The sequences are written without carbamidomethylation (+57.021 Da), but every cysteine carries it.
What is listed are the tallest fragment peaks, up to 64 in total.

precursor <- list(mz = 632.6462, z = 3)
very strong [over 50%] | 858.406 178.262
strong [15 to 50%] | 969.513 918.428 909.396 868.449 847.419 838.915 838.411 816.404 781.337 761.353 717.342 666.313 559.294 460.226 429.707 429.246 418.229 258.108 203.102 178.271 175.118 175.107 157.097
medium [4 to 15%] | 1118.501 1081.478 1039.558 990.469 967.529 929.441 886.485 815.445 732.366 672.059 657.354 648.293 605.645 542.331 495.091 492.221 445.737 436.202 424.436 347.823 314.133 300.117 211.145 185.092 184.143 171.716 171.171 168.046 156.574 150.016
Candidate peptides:
1) TTELKLEATQDM[+15.9949]TPSSK [probable, 90%]
Modifications: oxidation on M12
Chemical formula: C78H134N20O32S
Calculated mass: 1894.9194 Da
Error: -1.4 ppm
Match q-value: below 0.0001
Protein match: Microtubule-associated protein (MAP2, A0A8I5R684)
Location: 1149-1165
Precursor neutral mass: 1894.917 Da
Residues whose order the peaks leave open: E3-E7, M12-T13, P14-K17
Interpreted peaks:
mz,ion
418.229,y_4
781.337,y_7
203.102,b_2
175.107,a_2
717.342,y_13-H2O++
909.396,y_8
847.419,y_15++
838.915,y_15-H2O++ isotope
666.313,y_6
838.411,y_15-H2O++
1081.478,y_10
185.092,b_2-H2O
314.133,b_3-H2O
886.485,b_8
815.445,b_7
Likely co-fragmented peptide: IKTDGAAPNVAPSDVGGGGGR (3+, m/z 632.66): y_1 175.118, y_6 460.226, y_7 559.294, b_7 657.354, y_9 761.353, y_10 858.406, b_9 868.449, y_11 929.441

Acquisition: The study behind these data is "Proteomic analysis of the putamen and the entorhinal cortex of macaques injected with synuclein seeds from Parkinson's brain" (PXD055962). Sample details: organism: Papio (baboon). Peptides were produced with trypsin as the protease. Note that the data were acquired on Orbitrap Fusion Lumos with HCD fragmentation.